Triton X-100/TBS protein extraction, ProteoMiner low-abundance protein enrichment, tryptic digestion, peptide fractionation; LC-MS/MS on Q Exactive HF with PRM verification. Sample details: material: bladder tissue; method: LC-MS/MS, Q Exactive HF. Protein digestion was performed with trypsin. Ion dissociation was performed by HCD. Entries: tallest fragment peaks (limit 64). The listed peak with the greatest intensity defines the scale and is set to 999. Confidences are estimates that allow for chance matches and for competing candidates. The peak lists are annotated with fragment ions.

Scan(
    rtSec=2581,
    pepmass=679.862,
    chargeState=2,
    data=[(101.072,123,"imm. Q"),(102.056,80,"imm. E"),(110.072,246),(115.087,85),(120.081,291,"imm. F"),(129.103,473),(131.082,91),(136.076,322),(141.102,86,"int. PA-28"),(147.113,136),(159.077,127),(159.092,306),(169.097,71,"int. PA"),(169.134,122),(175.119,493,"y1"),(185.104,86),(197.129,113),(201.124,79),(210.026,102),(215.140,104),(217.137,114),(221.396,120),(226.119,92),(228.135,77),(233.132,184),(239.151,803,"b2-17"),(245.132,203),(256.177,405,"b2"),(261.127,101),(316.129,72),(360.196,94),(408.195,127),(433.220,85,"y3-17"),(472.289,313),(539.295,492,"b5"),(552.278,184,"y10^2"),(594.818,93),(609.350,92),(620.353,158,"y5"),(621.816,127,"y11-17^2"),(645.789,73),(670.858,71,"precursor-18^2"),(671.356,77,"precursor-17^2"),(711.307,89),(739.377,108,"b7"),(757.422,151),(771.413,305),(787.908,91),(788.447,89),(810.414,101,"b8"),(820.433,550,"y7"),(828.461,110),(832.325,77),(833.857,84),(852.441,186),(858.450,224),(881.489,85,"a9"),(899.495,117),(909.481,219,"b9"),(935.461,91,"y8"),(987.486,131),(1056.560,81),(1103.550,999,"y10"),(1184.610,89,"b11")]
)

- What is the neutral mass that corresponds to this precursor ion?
  Evaluating 2 × (m/z − 1.00728) gives 1357.709 Da.

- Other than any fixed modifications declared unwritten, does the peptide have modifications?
  No modifications to list.

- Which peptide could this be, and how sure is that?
  VRPADAEAVFQR
How sure: very strong, 99%
Not ruled out: none in contention

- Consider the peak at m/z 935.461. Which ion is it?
  The annotation at m/z 935.461 is y8, which stands for the last 8 residues (DAEAVFQR), charge 1+.